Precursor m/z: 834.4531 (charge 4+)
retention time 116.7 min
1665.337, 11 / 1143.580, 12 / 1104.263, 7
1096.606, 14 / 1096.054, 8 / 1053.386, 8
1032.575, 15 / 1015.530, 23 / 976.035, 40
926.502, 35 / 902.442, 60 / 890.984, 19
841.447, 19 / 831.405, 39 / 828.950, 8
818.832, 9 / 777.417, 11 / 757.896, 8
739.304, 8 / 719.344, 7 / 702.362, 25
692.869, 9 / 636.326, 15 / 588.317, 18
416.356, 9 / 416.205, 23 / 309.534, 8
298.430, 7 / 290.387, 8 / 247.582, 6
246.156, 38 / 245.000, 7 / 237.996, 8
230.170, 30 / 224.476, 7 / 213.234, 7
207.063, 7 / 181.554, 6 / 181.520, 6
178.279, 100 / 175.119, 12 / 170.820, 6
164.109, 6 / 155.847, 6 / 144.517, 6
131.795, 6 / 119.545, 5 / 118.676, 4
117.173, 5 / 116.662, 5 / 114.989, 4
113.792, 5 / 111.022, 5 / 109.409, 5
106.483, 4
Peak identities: y1 +R = 175.119, y2 +A = 246.156, y12^2 = 777.417, y13^2 +Q = 841.447, y14^2 +V = 890.984, y15^2 +A = 926.502, y16^2 +V = 976.035, y17^2 +L = 1032.575, y18^2 +Q = 1096.606, b4 = 588.317, b5 +N = 702.362, b6 +E = 831.405, b7 +A = 902.442, b8 +L = 1015.530, b9 +Q = 1143.580, whole tag = 230.170
Proposed peptides:
#1 [TMT6plex]-SAAENEALQQLVAVQNK[TMT6plex]AAFLSMTDAR (high, 99%)
Mods: a TMT 6/10/11-plex tag on the N-terminus and a TMT 6/10/11-plex tag on K17 | Precursor mass error: +2.3 ppm | Backbone bonds with an ion: 14 of 26 | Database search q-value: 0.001 | Measured neutral mass: 3333.783 Da

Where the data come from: The study's record names Canis lupus familiaris and Angiostrongylus vasorum. Conditions of this sample: material: plasma (citrate); health: healthy; tmt channels: Angiostrongylus vasorum ESP-treated and PBS control, 5 dogs each; extract: post-polymer N-terminal peptides (TAILS). The protease used was trypsin. Note that the data were acquired on Orbitrap Fusion Lumos with HCD fragmentation.